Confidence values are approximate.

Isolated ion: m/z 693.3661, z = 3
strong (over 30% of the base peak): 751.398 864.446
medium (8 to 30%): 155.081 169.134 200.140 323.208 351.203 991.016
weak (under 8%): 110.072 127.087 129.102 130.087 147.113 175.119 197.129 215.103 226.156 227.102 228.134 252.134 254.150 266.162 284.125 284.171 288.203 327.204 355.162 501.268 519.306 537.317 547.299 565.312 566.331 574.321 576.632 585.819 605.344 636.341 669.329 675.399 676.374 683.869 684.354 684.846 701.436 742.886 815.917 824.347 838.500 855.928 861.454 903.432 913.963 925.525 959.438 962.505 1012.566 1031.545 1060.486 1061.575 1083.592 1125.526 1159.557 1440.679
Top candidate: PGPVPEPGAEPHRATPAELR
Chance of being right: 0.90
Other candidates: none
Modifications: none; Mass error: +2.9 ppm; Cleavages seen: 9 of 19; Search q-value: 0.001; From protein: Protein bassoon (Bsn, O88737); Protein positions: 1836-1855; Observed mass: 2077.076 Da; Residues the ladder does not order: P7-E10, P11-E18
Identified fragments: 110.072 imm H, 127.087 a2, 155.081 b2, 169.134 internal PV-CO, 175.119 y1, 197.129 internal PV, 227.102 internal PE, 252.134 b3, 254.150 internal GPV, 284.125 internal EPG, 288.203 y2, 323.208 a4, 351.203 b4, 355.162 internal EPGA, 565.312 y10-H2O 2+, 574.321 y10 2+, 742.886 y14-NH3 2+, 751.398 y14 2+, 815.917 y15 2+, 855.928 y16-NH3 2+, 864.446 y16 2+, 962.505 y18 2+, 991.016 y19 2+

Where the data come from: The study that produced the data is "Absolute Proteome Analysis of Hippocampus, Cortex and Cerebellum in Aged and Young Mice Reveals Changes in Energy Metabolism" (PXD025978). Source species: Mus musculus. Sample conditions: strain: C57BL/10J; extract: SDS lysate, MED FASP LysC and trypsin digest. The peptides result from digestion with trypsin. Precursors were fragmented using HCD; instrument: Q Exactive HF.